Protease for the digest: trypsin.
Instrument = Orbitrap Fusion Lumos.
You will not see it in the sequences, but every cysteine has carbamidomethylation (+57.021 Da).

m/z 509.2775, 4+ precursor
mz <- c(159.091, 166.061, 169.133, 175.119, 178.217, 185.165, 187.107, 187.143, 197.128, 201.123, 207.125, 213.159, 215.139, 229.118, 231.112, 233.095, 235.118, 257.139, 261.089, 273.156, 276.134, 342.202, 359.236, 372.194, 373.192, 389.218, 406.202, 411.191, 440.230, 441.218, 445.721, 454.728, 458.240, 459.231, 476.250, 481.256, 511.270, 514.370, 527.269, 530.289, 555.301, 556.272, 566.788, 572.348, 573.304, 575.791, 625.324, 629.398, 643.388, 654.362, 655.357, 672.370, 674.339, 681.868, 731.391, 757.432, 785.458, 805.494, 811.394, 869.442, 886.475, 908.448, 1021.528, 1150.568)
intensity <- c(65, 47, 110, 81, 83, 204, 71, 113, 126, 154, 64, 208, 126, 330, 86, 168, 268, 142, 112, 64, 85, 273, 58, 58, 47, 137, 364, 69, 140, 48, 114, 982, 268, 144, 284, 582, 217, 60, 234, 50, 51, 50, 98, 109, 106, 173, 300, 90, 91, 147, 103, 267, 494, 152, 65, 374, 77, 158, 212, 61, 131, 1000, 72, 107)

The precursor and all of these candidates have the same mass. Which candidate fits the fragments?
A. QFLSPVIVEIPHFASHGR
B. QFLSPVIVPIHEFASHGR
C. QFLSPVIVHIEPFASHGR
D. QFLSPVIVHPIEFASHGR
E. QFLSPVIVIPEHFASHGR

QFLSPVIVEIPHFASHGR, choice A. Matched b and y ions per candidate: 19 for A, 14 for B, 14 for C, 14 for D and 16 for E.

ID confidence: 99%
Peak identities: 175.119 is y1, 527.269 is y5, 674.339 is y6, 811.394 is y7, 406.202 is y7++, 908.448 is y8, 454.728 is y8++, 1021.528 is y9, 511.270 is y9++, 1150.568 is y10, 575.791 is y10++, 625.324 is y11++, 681.868 is y12++, 276.134 is b2, 389.218 is b3, 476.250 is b4, 573.304 is b5, 672.370 is b6, 785.458 is b7, 445.721 is y8-H2O++, 566.788 is y10-H2O++, 372.194 is b3-NH3, 458.240 is b4-H2O, 556.272 is b5-NH3, 654.362 is b6-H2O, 169.133 is internal PV-CO, 185.165 is internal VI-CO, 197.128 is internal PV, 201.123 is internal LS, 207.125 is internal PH-CO, 213.159 is internal VI, 229.118 is internal VE, 235.118 is internal PH, 342.202 is internal IVE